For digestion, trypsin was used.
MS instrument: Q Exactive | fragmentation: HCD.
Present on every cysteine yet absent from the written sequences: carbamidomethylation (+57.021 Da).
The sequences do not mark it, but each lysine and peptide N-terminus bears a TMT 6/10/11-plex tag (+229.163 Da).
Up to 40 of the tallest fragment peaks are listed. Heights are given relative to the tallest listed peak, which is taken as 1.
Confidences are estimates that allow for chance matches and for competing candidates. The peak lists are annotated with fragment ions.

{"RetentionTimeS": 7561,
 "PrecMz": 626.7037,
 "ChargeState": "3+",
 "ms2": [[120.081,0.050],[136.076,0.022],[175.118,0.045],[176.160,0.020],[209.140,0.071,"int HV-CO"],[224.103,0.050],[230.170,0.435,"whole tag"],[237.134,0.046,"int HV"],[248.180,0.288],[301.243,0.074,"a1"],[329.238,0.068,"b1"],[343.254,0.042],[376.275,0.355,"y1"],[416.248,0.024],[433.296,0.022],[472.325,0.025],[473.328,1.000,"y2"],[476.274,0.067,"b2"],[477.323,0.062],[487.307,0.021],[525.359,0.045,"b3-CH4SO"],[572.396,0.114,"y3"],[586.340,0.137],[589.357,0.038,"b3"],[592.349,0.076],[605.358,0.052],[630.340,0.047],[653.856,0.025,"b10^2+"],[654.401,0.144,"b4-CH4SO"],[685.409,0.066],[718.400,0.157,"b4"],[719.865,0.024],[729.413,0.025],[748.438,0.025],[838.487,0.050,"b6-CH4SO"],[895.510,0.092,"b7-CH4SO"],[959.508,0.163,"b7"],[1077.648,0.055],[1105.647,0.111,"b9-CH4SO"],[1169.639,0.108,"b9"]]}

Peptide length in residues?
Peptide length = 13 residues.

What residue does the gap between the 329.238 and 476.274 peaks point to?
The gap is 147.036, which matches methionine (M) with oxidation, residue mass 147.035.

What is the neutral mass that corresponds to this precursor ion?
The m/z less the proton mass (1.00728), all multiplied by 3, is 1877.089 Da.

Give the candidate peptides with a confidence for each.
VM(ox)IEPSGPIHVPK, confident

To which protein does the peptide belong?
Nephronectin (NPNT, Q6UXI9), residues 259 to 271.

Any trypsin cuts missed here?
The peptide contains none.

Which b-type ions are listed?
b1, b2, b3, b4, b7, b9 and b10.

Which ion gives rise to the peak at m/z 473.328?
The ion y2 accounts for m/z 473.328: the last 2 residues (PK), charge 1+.